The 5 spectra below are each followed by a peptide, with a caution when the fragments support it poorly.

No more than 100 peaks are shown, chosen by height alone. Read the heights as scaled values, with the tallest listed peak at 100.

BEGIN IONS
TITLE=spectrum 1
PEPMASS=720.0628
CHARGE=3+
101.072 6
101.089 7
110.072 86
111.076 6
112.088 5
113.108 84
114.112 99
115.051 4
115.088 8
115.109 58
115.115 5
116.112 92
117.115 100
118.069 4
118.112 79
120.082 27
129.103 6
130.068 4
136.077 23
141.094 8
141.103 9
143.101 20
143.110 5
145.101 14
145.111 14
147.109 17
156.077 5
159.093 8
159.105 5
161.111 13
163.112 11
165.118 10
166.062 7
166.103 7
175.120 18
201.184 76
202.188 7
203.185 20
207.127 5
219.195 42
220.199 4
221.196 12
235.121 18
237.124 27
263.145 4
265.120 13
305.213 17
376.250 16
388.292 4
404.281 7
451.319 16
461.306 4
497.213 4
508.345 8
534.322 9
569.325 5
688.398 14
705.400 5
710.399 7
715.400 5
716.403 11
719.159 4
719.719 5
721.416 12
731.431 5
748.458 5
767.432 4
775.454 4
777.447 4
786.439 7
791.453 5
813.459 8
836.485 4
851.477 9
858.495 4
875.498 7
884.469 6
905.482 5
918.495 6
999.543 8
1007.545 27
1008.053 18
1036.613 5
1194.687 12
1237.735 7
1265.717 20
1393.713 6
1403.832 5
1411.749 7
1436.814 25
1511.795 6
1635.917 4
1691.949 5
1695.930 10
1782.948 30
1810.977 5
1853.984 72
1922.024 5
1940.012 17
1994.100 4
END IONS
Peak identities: imm. R-NH3 112.088, reporter ion 113.108, reporter ion 114.112, reporter ion 115.109, reporter ion 115.115, reporter ion 116.112, reporter ion 117.115, reporter ion 118.112, y1 175.120, tag ion 305.213, b1 376.250, b3 534.322, b11 2+ 688.398, b5 748.458, y8 884.469, y13-NH3 1393.713, y14 1511.795, y16 1695.930, y17 1782.948
Hits:
  [iTRAQ8plex]-ASAITPSVSRTSFTSVSR 55%

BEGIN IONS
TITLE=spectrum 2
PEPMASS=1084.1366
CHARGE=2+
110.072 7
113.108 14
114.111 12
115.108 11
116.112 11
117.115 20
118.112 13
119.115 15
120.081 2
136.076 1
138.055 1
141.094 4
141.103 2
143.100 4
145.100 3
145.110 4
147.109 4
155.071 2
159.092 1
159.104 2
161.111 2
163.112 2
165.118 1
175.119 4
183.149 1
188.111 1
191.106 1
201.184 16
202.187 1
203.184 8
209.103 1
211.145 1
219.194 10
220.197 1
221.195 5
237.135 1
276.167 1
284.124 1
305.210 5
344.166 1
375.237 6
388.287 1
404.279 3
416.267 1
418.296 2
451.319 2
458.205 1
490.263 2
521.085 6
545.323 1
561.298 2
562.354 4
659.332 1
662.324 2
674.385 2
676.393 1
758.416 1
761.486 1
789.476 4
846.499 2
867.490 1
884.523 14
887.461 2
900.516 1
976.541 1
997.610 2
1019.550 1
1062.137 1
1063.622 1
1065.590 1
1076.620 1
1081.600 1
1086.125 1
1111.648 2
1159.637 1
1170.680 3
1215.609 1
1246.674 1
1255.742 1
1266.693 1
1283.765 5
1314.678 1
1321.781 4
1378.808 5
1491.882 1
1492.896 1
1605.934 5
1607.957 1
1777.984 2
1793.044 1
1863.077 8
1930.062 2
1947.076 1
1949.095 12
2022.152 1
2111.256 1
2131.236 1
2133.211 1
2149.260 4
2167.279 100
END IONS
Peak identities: reporter ion 113.108, reporter ion 114.111, reporter ion 115.108, reporter ion 116.112, reporter ion 117.115, reporter ion 118.112, reporter ion 119.115, y1 175.119, y2 276.167, tag ion 305.210, y3 375.237, y4 490.263, b2-NH3 545.323, y5 561.298, b2 562.354, y6 674.385, b4 676.393, a5 761.486, b5 789.476, b6 846.499, y8-NH3 867.490, y8 884.523, y9 997.610, y10 1111.648, b9 1170.680, b10 1283.765, y12 1321.781, y13 1378.808, y14 1491.882, y14 iso1 1492.896, y16 1605.934, b15 1793.044, p 2167.279
Hits:
  K[iTRAQ8plex]EGGLGPLNIPLLADVTR 80%
  [iTRAQ8plex]-KEGGLGPLNIPLLADVTR 20%
Protein match: Peroxiredoxin-2 (PRDX2, P32119) | Location: 92-109 | Organism: Homo sapiens

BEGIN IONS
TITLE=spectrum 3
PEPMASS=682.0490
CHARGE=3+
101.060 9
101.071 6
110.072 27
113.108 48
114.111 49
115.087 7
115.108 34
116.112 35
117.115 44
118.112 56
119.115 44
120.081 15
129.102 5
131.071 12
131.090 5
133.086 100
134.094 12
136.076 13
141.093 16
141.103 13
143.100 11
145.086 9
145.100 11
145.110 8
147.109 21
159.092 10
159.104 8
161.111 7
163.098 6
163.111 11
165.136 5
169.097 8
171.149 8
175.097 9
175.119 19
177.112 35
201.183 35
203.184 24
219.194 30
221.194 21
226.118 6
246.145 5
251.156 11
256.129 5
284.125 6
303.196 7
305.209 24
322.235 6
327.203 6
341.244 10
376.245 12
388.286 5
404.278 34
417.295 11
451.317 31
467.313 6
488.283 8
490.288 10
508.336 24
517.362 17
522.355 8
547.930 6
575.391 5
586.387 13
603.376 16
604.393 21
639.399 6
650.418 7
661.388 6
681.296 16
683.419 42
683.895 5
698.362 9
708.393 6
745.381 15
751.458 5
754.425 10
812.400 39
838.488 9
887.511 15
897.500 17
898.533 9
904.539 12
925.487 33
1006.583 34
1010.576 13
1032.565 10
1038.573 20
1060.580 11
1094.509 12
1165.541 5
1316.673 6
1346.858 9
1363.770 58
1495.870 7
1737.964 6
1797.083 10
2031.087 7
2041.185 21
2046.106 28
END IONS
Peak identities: imm. Q 101.071, reporter ion 113.108, reporter ion 114.111, reporter ion 115.108, reporter ion 116.112, reporter ion 117.115, reporter ion 118.112, reporter ion 119.115, y1 451.317, y2 522.355, y4 650.418, b7 698.362, y5 751.458, b8 812.400, y6 838.488, b9 925.487, y8 1006.583, a10 1010.576, b10 1038.573
Hits:
  DGRGALQNIIPASTGAAK[iTRAQ8plex] 90%
Protein match: Glyceraldehyde-3-phosphate dehydrogenase (GAPDH, P04406) | Location: 198-215 | Organism: Homo sapiens

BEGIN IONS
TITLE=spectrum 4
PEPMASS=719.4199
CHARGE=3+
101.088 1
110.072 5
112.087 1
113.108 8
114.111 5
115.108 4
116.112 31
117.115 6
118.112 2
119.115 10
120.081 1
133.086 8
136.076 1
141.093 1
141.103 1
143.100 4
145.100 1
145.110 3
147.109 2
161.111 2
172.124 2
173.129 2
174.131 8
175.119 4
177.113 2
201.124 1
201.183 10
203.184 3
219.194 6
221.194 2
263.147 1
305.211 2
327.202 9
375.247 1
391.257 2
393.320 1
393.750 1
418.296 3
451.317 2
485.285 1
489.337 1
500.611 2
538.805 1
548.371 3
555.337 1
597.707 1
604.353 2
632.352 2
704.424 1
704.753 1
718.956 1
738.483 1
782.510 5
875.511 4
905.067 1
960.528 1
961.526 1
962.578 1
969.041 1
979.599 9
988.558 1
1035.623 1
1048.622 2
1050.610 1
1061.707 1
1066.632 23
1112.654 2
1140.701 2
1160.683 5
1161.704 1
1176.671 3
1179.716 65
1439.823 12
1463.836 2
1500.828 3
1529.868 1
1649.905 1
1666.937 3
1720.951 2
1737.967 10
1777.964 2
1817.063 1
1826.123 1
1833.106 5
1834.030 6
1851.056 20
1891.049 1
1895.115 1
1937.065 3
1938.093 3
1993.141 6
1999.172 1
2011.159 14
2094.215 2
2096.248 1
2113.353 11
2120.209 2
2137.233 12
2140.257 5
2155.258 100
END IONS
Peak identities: imm. H 110.072, imm. R-NH3 112.087, reporter ion 113.108, reporter ion 114.111, reporter ion 115.108, reporter ion 116.112, reporter ion 117.115, reporter ion 118.112, reporter ion 119.115, imm. Y 136.076, y1 175.119, tag ion 305.211, b1 418.296, b2 489.337, y10 1529.868, y11-NH3 1649.905, y11 1666.937, y12-NH3 1720.951, y12 1737.967, p 2155.258
Hits:
  [iTRAQ8plex]-LAHYNK[iTRAQ8plex]RSTITSR via the M+1 peak 50%

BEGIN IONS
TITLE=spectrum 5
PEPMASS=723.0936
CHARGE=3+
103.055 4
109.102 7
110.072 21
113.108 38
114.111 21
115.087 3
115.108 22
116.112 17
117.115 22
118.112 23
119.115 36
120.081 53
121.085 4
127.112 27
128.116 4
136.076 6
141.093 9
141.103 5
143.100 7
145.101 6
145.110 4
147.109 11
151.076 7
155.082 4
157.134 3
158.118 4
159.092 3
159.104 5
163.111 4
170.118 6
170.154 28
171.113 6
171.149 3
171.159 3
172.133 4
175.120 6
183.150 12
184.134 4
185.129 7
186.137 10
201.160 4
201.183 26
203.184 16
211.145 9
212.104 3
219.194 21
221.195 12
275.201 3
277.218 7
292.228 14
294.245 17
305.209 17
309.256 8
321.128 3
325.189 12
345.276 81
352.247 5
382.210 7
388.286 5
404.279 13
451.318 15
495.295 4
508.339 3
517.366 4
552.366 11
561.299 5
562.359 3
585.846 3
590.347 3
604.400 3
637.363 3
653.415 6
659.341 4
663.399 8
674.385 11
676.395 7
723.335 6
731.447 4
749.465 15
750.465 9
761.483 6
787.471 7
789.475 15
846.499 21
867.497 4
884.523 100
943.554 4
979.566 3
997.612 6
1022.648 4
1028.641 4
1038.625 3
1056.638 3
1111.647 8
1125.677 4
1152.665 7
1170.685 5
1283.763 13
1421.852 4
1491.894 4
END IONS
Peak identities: reporter ion 113.108, reporter ion 114.111, reporter ion 115.108, reporter ion 116.112, reporter ion 117.115, reporter ion 118.112, reporter ion 119.115, y1 175.120, int(PLN) 325.189, int(GPLN) 382.210, y5 561.299, b2 562.359, b9 2+ 585.846, y6 674.385, b4 676.395, a5 761.483, y7 787.471, b5 789.475, b6 846.499, y8-NH3 867.497, y8 884.523, b7 943.554, y9 997.612, a8 1028.641, b8-H2O 1038.625, b8 1056.638, y10 1111.647, b9-H2O 1152.665, b9 1170.685, b10 1283.763, y14 1491.894
Hits:
  K[iTRAQ8plex]EGGLGPLNIPLLADVTR 99%
Protein match: Peroxiredoxin-2 (PRDX2, P32119) | Location: 92-109 | Organism: Homo sapiens

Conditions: The sample derives from Homo sapiens. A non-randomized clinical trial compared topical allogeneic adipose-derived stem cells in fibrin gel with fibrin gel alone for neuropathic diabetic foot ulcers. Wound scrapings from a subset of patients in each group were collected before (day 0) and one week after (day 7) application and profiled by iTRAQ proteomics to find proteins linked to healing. The digestion used trypsin. The instrument used was Q Exactive. Peaks come from MaxQuant's processed lists, in which most multiply charged fragments are given as 1+.